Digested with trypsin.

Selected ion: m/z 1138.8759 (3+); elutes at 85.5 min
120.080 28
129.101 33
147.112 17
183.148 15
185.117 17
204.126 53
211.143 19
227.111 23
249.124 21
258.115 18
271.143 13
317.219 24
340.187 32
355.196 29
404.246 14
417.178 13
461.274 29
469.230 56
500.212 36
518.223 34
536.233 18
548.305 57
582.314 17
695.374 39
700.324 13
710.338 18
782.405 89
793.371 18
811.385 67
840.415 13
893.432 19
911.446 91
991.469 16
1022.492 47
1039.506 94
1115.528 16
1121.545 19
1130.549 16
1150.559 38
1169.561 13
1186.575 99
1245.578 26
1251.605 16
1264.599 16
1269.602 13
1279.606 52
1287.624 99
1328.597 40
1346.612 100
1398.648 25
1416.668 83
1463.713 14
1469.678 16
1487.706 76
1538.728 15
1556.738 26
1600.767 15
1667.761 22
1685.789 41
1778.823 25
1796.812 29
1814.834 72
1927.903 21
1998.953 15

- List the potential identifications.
  #1 EFGTTPEKPEETPLEELAETFQESFSGSLGK (confidence 0.99)

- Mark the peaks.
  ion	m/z
F immonium	120.08
y1-H2O	129.10
y1	147.11
PL-CO internal	183.15
PL internal	211.14
a2	249.12
y3	317.22
PLE internal	340.19
PEK internal	355.20
y4	404.25
b4-H2O	417.18
y5	461.27
PLEE internal	469.23
b5-H2O	518.22
b5	536.23
y6	548.31
PLEEL internal	582.31
y7	695.37
y13-NH3++	700.32
PEKPEE internal	710.34
y8	782.41
y9-H2O	893.43
y9	911.45
b18-NH3++	991.47
y10-NH3	1022.49
y10	1039.51
y11-NH3	1169.56
y11	1186.58
b11	1245.58
y12-H2O	1269.60
y12	1287.62
b12-H2O	1328.60
b12	1346.61
y13-H2O	1398.65
y13	1416.67
y14-H2O	1469.68
y14	1487.71
b14-H2O	1538.73
b14	1556.74
y15	1600.77
b15-H2O	1667.76
b15	1685.79
b16-H2O	1796.81
b16	1814.83
b17	1927.90
b18	1998.95